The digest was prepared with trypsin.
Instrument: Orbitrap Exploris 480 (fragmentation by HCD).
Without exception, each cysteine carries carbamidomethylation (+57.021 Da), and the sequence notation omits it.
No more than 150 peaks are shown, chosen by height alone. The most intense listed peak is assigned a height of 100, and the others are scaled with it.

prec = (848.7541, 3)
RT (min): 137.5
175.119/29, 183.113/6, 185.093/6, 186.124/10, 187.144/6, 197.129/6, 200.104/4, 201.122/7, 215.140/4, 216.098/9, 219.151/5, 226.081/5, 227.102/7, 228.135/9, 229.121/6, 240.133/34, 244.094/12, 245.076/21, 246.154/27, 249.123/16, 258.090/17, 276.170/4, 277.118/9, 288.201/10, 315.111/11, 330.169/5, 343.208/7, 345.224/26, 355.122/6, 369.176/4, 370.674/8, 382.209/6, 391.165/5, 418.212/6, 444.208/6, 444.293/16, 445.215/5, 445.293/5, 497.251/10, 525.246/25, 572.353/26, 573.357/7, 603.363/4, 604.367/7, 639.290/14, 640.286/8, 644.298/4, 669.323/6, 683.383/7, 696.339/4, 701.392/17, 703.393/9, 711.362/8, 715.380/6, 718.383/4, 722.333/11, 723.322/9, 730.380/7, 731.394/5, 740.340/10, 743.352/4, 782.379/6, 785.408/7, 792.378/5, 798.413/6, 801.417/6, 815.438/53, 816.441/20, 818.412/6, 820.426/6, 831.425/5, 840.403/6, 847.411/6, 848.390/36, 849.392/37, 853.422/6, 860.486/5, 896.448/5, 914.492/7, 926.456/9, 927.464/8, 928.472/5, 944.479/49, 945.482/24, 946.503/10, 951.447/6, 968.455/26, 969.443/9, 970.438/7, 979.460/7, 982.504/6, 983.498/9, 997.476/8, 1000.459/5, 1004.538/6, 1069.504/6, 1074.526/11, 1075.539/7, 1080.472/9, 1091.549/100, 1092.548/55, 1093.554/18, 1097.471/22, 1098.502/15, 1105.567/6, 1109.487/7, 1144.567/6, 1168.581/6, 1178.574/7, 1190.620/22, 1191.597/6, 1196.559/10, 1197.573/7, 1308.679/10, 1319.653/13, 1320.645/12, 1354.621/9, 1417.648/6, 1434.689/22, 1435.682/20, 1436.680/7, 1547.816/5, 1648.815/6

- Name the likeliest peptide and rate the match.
  - ASVPCGPINTLDEVFENEQVVAR | 0.99

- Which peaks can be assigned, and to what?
  - y9, 1091.549
- y9 isotope, 1092.548
- y7, 815.438
- y8, 944.479
- b3-H2O, 240.133
- y1, 175.119
- y2, 246.154
- y3, 345.224
- y5, 572.353
- internal PCGPI, 525.246
- y8 isotope, 945.482
- y12, 1434.689
- y10, 1190.620
- internal DE, 245.076
- y12 isotope, 1435.682
- y7 isotope, 816.441
- y9 2nd isotope, 1093.554
- y6, 701.392
- internal PC, 258.090
- y4, 444.293
- internal FE-CO, 249.123
- internal PCGPIN, 639.290
- y11, 1319.653
- internal EN, 244.094
- y9-NH3, 1074.526
- internal PCG, 315.111
- internal FE, 277.118
- internal NT, 216.098
- y8-H2O, 926.456
- internal IN, 228.135
- b13, 1354.621
- y8-H2O isotope, 927.464
- b10, 997.476
- y5 isotope, 573.357
- y9-NH3 isotope, 1075.539
- y12 2nd isotope, 1436.680
- y6-H2O, 683.383
- b10-H2O, 979.460
- internal TL-CO, 187.144
- y12-NH3, 1417.648
- b8, 782.379
- internal GPIN, 382.209
- internal NTLD, 444.208
- y7-NH3, 798.413
- internal VP, 197.129
- y14, 1648.815
- internal EN-H2O, 226.081
- y8-H2O 2nd isotope, 928.472
- y4 isotope, 445.293
- internal TL, 215.140

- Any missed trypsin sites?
  There are none.

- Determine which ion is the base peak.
  The m/z 1091.549 peak is y9, meaning the last 9 residues (FENEQVVAR), charge 1+.